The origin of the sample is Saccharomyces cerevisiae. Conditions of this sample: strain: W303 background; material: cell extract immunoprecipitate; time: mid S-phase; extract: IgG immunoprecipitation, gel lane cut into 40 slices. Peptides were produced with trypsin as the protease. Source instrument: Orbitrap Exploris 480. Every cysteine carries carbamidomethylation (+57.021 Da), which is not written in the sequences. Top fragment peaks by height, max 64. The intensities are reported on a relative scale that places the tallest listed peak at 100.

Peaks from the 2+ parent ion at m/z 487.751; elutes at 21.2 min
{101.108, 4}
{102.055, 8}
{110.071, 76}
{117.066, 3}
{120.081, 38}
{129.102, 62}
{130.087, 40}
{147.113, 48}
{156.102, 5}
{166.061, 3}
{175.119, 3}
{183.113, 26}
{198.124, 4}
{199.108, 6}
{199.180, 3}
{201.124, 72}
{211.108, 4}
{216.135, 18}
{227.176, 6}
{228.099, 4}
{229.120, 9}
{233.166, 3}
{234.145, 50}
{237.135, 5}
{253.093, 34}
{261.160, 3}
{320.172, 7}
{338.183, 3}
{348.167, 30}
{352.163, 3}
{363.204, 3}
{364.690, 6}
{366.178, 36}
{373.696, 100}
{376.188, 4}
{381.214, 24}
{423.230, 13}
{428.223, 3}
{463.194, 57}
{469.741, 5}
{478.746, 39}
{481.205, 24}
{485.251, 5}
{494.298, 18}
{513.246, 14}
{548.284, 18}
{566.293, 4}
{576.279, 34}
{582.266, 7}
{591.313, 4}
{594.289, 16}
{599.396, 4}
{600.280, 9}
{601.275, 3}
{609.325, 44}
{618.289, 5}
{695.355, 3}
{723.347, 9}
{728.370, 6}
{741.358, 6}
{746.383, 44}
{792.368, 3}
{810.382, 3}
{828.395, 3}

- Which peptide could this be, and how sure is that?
  EVHDIFSK
ID confidence: almost certain

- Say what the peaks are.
    147.11 y(1)
  234.15 y(2)
  381.21 y(3)
  494.30 y(4)
  609.33 y(5)
  746.38 y(6)
  373.70 y(6)^2
  423.23 y(7)^2
  229.12 b(2)
  366.18 b(3)
  481.21 b(4)
  594.29 b(5)
  741.36 b(6)
  828.40 b(7)
  129.10 y(1)-18
  130.09 y(1)-17
  216.14 y(2)-18
  363.20 y(3)-18
  591.31 y(5)-18
  728.37 y(6)-18
  364.69 y(6)-18^2
  211.11 b(2)-18
  348.17 b(3)-18
  463.19 b(4)-18
  576.28 b(5)-18
  723.35 b(6)-18
  810.38 b(7)-18
  102.06 a(1)
  201.12 a(2)
  338.18 a(3)
  566.29 a(5)
  478.75 precursor-18^2
  233.17 internal IF-28
  237.14 internal VH
  253.09 internal HD
  261.16 internal IF
  352.16 internal VHD
  376.19 internal DIF
  513.25 internal HDIF
  101.11 K immonium
  110.07 H immonium
  120.08 F immonium

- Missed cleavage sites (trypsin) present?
  Zero missed sites.